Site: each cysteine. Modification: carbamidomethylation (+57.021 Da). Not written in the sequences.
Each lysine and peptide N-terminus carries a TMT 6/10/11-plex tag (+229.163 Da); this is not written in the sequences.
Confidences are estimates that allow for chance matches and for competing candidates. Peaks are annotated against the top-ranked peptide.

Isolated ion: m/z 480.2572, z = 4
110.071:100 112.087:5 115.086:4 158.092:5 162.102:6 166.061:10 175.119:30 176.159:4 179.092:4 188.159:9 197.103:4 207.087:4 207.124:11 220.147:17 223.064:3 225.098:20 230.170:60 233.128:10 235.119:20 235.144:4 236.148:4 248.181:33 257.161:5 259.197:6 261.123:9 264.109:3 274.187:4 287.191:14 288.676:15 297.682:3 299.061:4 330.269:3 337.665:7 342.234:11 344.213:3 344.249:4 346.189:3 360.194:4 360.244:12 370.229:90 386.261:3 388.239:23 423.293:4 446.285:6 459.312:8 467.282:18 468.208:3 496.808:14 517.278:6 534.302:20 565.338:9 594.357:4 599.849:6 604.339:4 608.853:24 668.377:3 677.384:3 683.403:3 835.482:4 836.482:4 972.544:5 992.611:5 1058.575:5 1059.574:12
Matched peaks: [(175.119, "y1 +R"), (274.187, "y2 +V"), (534.302, "y4 +PY"), (446.285, "y5++ +K"), (992.611, "y6 +T"), (496.808, "y6++"), (565.338, "y7++ +H"), (608.853, "y8++ +S"), (677.384, "y9++ +H"), (287.191, "b1 +G"), (468.208, "b2 +T(ph)"), (158.092, "y1-NH3"), (257.161, "y2-NH3"), (517.278, "y4-NH3"), (599.849, "y8-H2O++"), (668.377, "y9-H2O++"), (370.229, "b2-H3PO4"), (467.282, "b3-H3PO4"), (604.339, "b4-H3PO4"), (346.189, "b5-H3PO4++"), (259.197, "a1"), (197.103, "internal HS-CO"), (207.087, "internal HS-H2O"), (207.124, "internal PH-CO"), (225.098, "internal HS"), (233.128, "internal PY-CO"), (235.119, "internal PH"), (261.123, "internal PY"), (360.194, "internal PYV"), (459.312, "internal TK"), (683.403, "internal SHTK"), (110.071, "imm(H)"), (112.087, "imm(R-NH3)"), (230.170, "tag ion")]
First choice: GT(ph)PHSHTKPYVR [very high]
Molecular formula: C77[13C]8H135N22[15N]2O24P; Error: -1.6 ppm; Intensity explained: 70%; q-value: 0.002; Protein's organism: Homo sapiens

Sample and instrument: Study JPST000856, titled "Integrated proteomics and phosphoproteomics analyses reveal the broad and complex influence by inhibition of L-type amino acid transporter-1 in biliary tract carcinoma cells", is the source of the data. Taxon: Homo sapiens. Experimental condition: strain: KKU-213; material: biliary tract cancer cells; extract: IMAC phosphopeptide enrichment. For digestion, trypsin was used. For these measurements the instrument was Q Exactive.